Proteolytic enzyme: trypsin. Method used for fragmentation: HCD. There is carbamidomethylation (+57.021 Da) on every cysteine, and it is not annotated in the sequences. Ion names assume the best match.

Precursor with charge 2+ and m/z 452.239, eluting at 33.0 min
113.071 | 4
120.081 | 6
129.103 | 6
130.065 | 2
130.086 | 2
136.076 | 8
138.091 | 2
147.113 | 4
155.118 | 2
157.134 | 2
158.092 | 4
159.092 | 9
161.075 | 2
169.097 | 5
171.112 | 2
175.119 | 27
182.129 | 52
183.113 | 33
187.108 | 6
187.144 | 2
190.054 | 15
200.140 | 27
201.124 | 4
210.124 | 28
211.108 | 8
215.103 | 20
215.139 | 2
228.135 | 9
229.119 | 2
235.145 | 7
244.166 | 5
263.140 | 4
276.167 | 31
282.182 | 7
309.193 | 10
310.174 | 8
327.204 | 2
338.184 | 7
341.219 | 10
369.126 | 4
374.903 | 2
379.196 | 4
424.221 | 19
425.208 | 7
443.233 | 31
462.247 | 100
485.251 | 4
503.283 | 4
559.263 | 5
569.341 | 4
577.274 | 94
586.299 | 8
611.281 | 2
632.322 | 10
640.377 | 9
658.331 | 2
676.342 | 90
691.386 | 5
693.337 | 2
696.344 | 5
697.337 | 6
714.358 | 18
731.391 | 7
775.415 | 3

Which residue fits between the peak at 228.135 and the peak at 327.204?
Difference 99.069, in line with valine (V) (residue mass 99.068).

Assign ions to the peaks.
158.092 -> y1-NH3; 159.092 -> immonium W; 175.119 -> y1; 187.108 -> int(VD-CO); 200.140 -> a2; 210.124 -> b2-H2O; 211.108 -> b2-NH3; 215.103 -> int(VD); 228.135 -> b2; 276.167 -> y2; 309.193 -> b3-H2O; 310.174 -> b3-NH3; 327.204 -> b3; 424.221 -> b4-H2O; 425.208 -> b4-NH3; 443.233 -> precursor-H2O(2+); 462.247 -> y3; 559.263 -> y4-H2O; 577.274 -> y4; 611.281 -> b5-NH3; 658.331 -> y5-H2O; 676.342 -> y5; 775.415 -> y6

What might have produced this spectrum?
* QVVDWTR (confidence 99%)

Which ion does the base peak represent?
The ion observed at m/z 462.247 is y3. It represents the last 3 residues (WTR), charge 1+.

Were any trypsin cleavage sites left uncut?
None were missed.